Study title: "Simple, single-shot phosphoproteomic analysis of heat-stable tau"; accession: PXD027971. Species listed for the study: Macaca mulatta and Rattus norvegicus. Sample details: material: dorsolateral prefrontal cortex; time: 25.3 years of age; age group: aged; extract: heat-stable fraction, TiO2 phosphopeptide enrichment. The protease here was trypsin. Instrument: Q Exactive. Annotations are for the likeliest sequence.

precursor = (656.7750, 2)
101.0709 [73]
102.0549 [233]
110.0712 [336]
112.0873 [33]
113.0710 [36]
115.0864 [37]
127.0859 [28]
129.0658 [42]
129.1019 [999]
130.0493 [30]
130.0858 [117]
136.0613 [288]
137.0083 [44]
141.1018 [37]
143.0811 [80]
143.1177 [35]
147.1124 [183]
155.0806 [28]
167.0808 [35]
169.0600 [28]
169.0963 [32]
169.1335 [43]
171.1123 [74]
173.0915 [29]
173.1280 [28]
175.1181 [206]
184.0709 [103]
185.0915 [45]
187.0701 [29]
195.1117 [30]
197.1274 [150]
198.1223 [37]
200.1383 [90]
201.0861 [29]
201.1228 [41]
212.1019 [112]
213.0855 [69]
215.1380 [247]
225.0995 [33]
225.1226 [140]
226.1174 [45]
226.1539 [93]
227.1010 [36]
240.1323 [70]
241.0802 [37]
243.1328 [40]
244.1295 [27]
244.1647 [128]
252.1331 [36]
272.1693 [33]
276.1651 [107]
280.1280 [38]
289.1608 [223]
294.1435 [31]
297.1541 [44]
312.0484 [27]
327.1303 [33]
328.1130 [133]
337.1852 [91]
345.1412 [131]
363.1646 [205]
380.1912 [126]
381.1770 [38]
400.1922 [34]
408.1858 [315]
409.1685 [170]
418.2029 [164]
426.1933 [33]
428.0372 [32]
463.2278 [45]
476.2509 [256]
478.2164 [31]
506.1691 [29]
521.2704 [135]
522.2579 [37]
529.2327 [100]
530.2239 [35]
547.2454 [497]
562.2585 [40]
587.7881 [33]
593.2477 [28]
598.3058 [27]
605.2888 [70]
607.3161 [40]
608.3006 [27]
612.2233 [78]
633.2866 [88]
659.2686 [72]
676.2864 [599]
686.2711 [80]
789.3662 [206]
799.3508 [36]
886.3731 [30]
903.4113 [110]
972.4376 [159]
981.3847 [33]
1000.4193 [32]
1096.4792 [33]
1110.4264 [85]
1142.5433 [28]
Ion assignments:
mz,ion
175.1181,y1+ +R
289.1608,y2+ +N
418.2029,y3+ +E
547.2454,y4+ +E
676.2864,y5+ +E
789.3662,y6+ +L
903.4113,y7+ +N
243.1328,b2+ +EL
400.1922,y3-H2O+
529.2327,y4-H2O+
972.4376,y8-H3PO4+
225.1226,b2-H2O+
426.1933,b4-H3PO4+
102.0549,a1+
215.1380,a2+
112.0873,immonium R-NH3
Peptide: ELS[Phospho]NLEEENR (0.99)
PTMs: phosphorylation on S3 | Molecular formula: C49H82N15O25P | Theoretical neutral mass: 1311.5344 Da | Error: +0.8 ppm | Measured neutral mass: 1311.535 Da